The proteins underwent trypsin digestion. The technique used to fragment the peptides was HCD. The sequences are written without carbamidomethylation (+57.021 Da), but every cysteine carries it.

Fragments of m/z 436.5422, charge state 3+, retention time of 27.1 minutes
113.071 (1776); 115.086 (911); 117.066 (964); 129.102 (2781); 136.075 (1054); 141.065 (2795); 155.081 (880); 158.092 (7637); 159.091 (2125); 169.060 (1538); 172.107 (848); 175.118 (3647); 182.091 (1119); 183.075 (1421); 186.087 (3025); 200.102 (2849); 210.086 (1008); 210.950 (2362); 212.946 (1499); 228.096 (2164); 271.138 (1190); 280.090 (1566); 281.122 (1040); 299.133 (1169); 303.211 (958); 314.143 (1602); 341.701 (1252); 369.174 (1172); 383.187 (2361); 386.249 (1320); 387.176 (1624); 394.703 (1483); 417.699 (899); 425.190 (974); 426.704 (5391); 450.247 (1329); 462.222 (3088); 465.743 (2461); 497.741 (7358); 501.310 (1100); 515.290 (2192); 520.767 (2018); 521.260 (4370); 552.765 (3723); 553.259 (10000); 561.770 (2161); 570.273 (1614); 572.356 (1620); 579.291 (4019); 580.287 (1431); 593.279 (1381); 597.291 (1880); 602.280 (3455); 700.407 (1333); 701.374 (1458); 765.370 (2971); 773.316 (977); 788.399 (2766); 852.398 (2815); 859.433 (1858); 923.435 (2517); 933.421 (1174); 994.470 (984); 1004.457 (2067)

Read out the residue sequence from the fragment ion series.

The neutral mass of the precursor (m/z 436.5422, 3+) is 1306.605 Da.

Starting from water plus a proton (19.018), the y series reads from the C-terminus:
y1 175.118: +156.100 = R
y2 303.211: +128.093 = K
y3 450.247: +147.036 = M(+15.99)
y4 579.291: +129.044 = E
y5 765.370: +186.079 = W
y6 852.398: +87.028 = S
y7 923.435: +71.037 = A
y8 994.470: +71.035 = A
Whole peptide (MH+) minus the last y ion: 313.14 = residues not identified by this step

b ladder from the N-terminus, baseline proton = 1.007:
b2 186.087: +185.080 = a mass that would fit A + N, or G + Q
b3 314.143: +128.056 = Q

Reading, N- to C-terminus: [gap 185.080]QAASWEM(ox)KR (unresolved stretches are given as masses).

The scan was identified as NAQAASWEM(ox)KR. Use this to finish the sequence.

- NA: calculated 185.080, observed 185.080
The peptide's calculated mass is 1306.609 Da.

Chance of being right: 99%
Ion assignments:
158.09,a2
159.09,W immonium
169.06,b2-NH3
172.11,internal AQ-CO
175.12,y1
186.09,b2
200.10,internal AQ
271.14,internal AQA
303.21,y2
314.14,b3
383.19,y5²⁺
386.25,y3-CH4SO
394.70,y6-CH4SO²⁺
417.70,y6-H2O²⁺
426.70,y6²⁺
450.25,y3
462.22,y7²⁺
465.74,y8-CH4SO²⁺
497.74,y8²⁺
515.29,y4-CH4SO
552.77,y9-H2O²⁺
553.26,y9-NH3²⁺
561.77,y9²⁺
579.29,y4
597.29,y10²⁺
701.37,y5-CH4SO
765.37,y5
788.40,y6-CH4SO
852.40,y6
859.43,y7-CH4SO
923.44,y7
994.47,y8